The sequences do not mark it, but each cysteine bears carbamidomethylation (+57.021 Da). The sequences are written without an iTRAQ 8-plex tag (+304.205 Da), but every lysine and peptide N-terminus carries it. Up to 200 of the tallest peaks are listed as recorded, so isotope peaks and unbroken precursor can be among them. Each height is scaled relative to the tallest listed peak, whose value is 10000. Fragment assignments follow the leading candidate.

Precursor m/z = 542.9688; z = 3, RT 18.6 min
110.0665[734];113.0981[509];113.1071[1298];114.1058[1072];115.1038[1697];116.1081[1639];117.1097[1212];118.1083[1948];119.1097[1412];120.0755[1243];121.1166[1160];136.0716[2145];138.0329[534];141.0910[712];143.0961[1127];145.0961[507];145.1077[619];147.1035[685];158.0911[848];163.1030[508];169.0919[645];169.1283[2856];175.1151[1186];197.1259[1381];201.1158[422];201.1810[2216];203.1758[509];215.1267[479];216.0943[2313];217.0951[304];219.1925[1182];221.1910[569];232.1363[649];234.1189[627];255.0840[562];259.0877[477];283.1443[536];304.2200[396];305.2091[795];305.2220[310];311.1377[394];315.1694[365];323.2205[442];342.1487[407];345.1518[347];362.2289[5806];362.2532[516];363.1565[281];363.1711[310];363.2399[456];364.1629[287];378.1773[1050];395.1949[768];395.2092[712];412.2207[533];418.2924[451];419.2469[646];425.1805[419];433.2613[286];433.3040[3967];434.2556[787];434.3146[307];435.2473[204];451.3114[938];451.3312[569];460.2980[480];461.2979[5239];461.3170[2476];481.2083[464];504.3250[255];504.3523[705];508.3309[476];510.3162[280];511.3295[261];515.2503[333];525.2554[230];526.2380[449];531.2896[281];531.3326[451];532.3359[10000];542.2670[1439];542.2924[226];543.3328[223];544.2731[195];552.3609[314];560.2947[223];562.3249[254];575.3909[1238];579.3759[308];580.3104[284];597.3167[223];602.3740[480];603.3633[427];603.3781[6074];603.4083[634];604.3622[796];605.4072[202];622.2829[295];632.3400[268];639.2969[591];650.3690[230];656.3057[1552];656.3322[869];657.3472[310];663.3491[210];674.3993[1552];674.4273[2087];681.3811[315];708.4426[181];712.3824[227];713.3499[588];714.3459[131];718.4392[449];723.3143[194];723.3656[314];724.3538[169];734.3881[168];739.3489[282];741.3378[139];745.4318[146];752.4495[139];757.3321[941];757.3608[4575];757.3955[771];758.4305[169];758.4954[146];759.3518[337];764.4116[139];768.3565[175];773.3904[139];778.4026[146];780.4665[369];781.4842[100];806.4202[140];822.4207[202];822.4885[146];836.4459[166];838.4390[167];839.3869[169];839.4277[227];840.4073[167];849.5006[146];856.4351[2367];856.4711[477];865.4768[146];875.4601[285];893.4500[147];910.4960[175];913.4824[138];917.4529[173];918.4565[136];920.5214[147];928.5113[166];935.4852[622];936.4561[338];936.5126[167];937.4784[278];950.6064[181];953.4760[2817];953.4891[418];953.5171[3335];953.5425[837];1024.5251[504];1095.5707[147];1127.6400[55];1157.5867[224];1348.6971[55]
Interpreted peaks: 113.1071 = reporter ion, 114.1058 = reporter ion, 115.1038 = reporter ion, 116.1081 = reporter ion, 117.1097 = reporter ion, 118.1083 = reporter ion, 119.1097 = reporter ion, 121.1166 = reporter ion, 158.0911 = y1-NH3, 232.1363 = y2, 283.1443 = int FY-CO, 311.1377 = int FY, 362.2289 = b1, 378.1773 = y3-NH3, 395.2092 = y3, 412.2207 = int PVTN, 425.1805 = int NFY, 433.3040 = a2, 461.2979 = b2, 504.3523 = a3, 525.2554 = y4-NH3, 532.3359 = b3, 603.3781 = b4, 639.2969 = y5-NH3, 656.3057 = y5, 674.4273 = b5, 739.3489 = y6-H2O, 757.3608 = y6, 856.4351 = y7, 935.4852 = y8-H2O, 936.4561 = y8-NH3, 953.4891 = y8, 1024.5251 = y9, 1095.5707 = y10
Leading candidate: GVAAAPVTNFYGR, 99%
Modifications: only the fixed ones | Precursor mass error: +0.8 ppm | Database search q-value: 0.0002 | Measured neutral mass: 1625.885 Da | Residues the ladder does not order: N9-F10, G12-R13

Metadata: Source species: Arachis hypogaea. Recorded for this sample: run type: fraction series; material: shell; extract: high-pH reversed-phase peptide fraction; itraq channels: mixed treatment conditions. Proteins were digested with trypsin. Run on TripleTOF 5600.